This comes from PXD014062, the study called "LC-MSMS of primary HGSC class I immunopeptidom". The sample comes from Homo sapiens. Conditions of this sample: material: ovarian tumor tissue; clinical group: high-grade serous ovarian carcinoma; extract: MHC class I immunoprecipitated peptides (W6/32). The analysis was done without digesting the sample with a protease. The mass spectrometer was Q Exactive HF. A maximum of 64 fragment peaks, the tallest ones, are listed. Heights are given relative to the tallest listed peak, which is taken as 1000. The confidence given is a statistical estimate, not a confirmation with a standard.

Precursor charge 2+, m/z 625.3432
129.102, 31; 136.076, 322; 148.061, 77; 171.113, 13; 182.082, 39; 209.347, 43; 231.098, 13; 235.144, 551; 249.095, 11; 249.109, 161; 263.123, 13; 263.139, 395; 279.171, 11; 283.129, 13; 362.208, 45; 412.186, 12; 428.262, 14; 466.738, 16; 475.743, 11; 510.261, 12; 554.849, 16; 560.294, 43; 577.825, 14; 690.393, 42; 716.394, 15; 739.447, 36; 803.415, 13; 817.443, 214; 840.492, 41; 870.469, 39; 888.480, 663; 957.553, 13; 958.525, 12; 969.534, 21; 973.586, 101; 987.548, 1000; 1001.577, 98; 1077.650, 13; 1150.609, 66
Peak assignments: y1 +E 148.061 | y2 +T 249.109 | y5 +PTI 560.294 | y6 +R 716.394 | y7 +T 817.443 | y9 +VA 987.548 | y10 +Y 1150.609 | b2 +VY 263.139 | b3 +V 362.208 | b6 +ATR 690.393 | b9 +PTI 1001.577 | y2-H2O 231.098 | y9-H2O 969.534 | a2 235.144 | a9 973.586 | VA internal 171.113 | VATR internal 428.262 | imm(Y) 136.076
Plausible peptides:
1. VYVATRPTITE | 99%
Formula: C56H92N14O18
Matched intensity: 75%
Protein: Single-pass membrane and coiled-coil domain-containing protein 4 (SMCO4, Q9NRQ5)
Protein positions: 49-59
Measured neutral mass: 1248.672 Da